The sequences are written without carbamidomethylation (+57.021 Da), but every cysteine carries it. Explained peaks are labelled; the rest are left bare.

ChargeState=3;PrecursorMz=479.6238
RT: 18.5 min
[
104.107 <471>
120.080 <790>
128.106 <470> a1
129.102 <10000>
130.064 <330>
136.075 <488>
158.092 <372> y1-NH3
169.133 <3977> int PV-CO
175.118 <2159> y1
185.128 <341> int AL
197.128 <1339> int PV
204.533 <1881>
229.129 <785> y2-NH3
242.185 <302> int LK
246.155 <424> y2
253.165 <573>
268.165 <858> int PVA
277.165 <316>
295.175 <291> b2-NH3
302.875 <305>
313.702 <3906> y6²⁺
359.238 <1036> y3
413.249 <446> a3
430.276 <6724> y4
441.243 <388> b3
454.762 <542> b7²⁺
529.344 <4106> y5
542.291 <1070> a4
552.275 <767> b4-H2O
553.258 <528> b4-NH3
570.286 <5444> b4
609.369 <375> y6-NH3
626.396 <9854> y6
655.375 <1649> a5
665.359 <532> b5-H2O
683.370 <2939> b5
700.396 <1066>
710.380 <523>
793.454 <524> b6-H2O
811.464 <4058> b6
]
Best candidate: [Acetyl]-LREELKPVALAR - 90%
Mods: acetylation on the N-terminus | Precursor error: -1.1 ppm | Explained intensity: 77% | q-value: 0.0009 | From protein: Lipoamide acyltransferase component of branched-chain alpha-keto acid dehydrogenase complex, mitochondrial (Dbt, P53395) | Protein positions: 290-301 | Species: Mus musculus | Order taken from the database: L1-E3

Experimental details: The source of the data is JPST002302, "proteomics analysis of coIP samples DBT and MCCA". The sample comes from Mus musculus. The sample: treatment: anti-DBT antibody pull-down. Peptides were produced with trypsin as the protease. The measurements used Q Exactive as the mass spectrometer and HCD for fragmentation.